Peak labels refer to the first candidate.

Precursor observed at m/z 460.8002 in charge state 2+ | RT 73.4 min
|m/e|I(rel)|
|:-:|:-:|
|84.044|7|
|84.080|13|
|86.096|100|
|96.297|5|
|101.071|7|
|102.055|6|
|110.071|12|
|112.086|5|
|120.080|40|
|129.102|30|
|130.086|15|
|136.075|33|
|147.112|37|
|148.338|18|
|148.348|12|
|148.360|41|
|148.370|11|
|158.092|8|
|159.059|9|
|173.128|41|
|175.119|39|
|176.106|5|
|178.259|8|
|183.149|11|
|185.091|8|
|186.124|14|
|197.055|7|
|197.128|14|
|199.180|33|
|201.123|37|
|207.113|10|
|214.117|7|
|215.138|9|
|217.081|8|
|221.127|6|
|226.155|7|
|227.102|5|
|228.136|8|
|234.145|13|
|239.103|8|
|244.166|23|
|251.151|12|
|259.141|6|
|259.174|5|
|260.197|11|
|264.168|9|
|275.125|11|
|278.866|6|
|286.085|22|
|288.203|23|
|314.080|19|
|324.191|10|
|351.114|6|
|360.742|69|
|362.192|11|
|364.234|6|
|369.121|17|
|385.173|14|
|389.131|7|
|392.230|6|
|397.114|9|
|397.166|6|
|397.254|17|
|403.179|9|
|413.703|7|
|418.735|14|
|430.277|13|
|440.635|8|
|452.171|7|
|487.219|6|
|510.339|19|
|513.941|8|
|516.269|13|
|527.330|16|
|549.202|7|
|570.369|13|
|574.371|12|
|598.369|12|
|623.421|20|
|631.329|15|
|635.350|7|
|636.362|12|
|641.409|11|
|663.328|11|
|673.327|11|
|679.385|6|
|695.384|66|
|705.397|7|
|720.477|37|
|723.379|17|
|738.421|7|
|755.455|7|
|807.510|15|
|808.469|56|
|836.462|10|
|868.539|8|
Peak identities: 86.096 -> imm. L/I | 360.742 -> y6 2+ | 173.128 -> a2 | 147.112 -> y1 | 720.477 -> y6 | 201.123 -> b2 | 129.102 -> y1-H2O | 623.421 -> y5 | 510.339 -> y4 | 397.254 -> y3 | 807.510 -> y7 | 130.086 -> y1-NH3 | 84.080 -> imm. K-NH3 | 574.371 -> int(PLLHI) | 110.071 -> imm. H | 260.197 -> y2 | 364.234 -> int(LLH)
Leading candidate: ISPLLHIK [0.99]
Modified residues: none
Formula: C44H77N11O10
Error: +0.4 ppm
Cleavages seen: 7 of 7
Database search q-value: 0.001
Stretches of unproven order: none

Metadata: The digesting enzyme was trypsin. Peptide fragmentation: HCD.